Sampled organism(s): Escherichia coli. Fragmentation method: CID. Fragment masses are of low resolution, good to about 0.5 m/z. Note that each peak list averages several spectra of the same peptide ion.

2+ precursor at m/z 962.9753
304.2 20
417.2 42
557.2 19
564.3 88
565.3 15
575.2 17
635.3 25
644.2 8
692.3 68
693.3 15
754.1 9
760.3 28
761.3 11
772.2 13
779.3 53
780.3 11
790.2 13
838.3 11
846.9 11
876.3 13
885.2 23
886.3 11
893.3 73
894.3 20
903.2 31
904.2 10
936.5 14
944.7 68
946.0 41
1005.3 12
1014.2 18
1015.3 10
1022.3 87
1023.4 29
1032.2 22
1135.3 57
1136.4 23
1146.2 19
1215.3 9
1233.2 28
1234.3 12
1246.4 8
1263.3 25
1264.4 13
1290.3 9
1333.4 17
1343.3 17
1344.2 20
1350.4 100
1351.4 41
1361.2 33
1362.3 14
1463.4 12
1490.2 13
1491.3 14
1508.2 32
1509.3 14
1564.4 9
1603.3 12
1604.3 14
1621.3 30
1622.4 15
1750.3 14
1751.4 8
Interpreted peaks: 417.2 -> y3 | 564.3 -> y4 | 635.3 -> y5 | 692.3 -> y6 | 779.3 -> y7 | 893.3 -> y8 | 1022.3 -> y9 | 1135.3 -> y10 | 1263.3 -> y11 | 1350.4 -> y12 | 1463.4 -> y13 | 1564.4 -> y14 | 846.9 -> y15++ | 575.2 -> b5 | 790.2 -> b7 | 903.2 -> b8 | 1032.2 -> b9 | 1146.2 -> b10 | 1233.2 -> b11 | 1290.3 -> b12 | 1361.2 -> b13 | 876.3 -> y8-NH3 | 1005.3 -> y9-NH3 | 1246.4 -> y11-NH3 | 557.2 -> b5-H2O | 644.2 -> b6-H2O | 772.2 -> b7-H2O | 885.2 -> b8-H2O | 1014.2 -> b9-H2O | 1215.3 -> b11-H2O | 1343.3 -> b13-H2O | 1333.4 -> y12-NH3 or a13 | 565.3 -> y4 isotope | 693.3 -> y6 isotope | 780.3 -> y7 isotope | 886.3 -> b8-H2O isotope | 894.3 -> y8 isotope | 904.2 -> b8 isotope | 1023.4 -> y9 isotope | 1136.4 -> y10 isotope | 1234.3 -> b11 isotope | 1264.4 -> y11 isotope | 1351.4 -> y12 isotope | 1362.3 -> b13 isotope
Likeliest peptide: MTQTLSQLENSGAFIER
Probability correct: 0.99
Modifications: none
Formula: C81H133N23O29S
Monoisotopic mass: 1923.9360 Da
Bond coverage: 13 of 16
From protein: Glycine dehydrogenase (decarboxylating) (gcvP, P33195)
Location: 1-17
Organism: Escherichia coli
Residues the ladder does not order: M1-T2, I15-R17